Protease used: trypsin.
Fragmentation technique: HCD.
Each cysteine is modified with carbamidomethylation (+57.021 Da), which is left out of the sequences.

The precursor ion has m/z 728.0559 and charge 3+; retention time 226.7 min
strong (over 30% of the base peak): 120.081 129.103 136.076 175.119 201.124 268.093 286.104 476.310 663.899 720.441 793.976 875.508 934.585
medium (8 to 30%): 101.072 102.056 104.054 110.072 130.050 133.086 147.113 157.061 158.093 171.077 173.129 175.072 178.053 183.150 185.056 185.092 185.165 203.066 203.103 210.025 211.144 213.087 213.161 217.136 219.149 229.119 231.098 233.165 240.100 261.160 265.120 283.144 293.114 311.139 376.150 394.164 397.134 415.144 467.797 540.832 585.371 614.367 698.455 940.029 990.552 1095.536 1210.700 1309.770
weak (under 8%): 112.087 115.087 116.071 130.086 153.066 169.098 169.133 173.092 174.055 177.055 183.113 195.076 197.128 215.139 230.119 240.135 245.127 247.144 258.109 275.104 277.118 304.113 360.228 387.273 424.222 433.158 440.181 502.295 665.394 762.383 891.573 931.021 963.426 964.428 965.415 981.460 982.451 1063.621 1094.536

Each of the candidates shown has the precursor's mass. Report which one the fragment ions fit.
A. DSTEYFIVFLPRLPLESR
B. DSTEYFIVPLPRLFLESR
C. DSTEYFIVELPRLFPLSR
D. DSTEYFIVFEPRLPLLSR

Pick D, DSTEYFIVFEPRLPLLSR. Matches (b and y ions) = 12 for A, 11 for B, 11 for C and 15 for D.

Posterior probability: 0.99
Annotated peaks: 102.056 = immonium E, 112.087 = immonium R-NH3, 120.081 = immonium F, 136.076 = immonium Y, 158.093 = y_1-NH3+, 173.129 = internal LS-CO, 175.072 = a_2+, 175.119 = y_1+, 183.113 = internal LS-H2O, 183.150 = internal LP-CO, 185.056 = b_2-H2O+, 185.165 = internal IV-CO, 201.124 = internal LS, 203.066 = b_2+, 203.103 = internal TE-CO, 211.144 = internal LP, 213.087 = internal TE-H2O, 213.161 = internal IV, 219.149 = internal VF-CO, 231.098 = internal TE, 233.165 = internal FI-CO, 245.127 = y_2-NH3+, 247.144 = internal VF, 261.160 = internal FI, 265.120 = internal EY-CO, 275.104 = internal EY-H2O, 277.118 = internal FE, 283.144 = internal YF-CO, 286.104 = b_3-H2O+, 293.114 = internal EY, 304.113 = b_3+, 311.139 = internal YF, 360.228 = internal FIV, 376.150 = internal TEY-H2O, 394.164 = internal TEY, 415.144 = b_4-H2O+, 424.222 = internal YFI, 433.158 = b_4+, 440.181 = internal EYF, 467.797 = y_8-NH3++, 476.310 = y_8++, 540.832 = y_9++, 585.371 = y_5+, 614.367 = y_10++, 663.899 = y_11++, 698.455 = y_6+, 720.441 = y_12++, 793.976 = y_13++, 875.508 = y_14++, 931.021 = y_15-H2O++, 934.585 = y_8-NH3+, 940.029 = y_15++, 990.552 = y_16++, 1063.621 = y_9-NH3+, 1210.700 = y_10-NH3+, 1309.770 = y_11-NH3+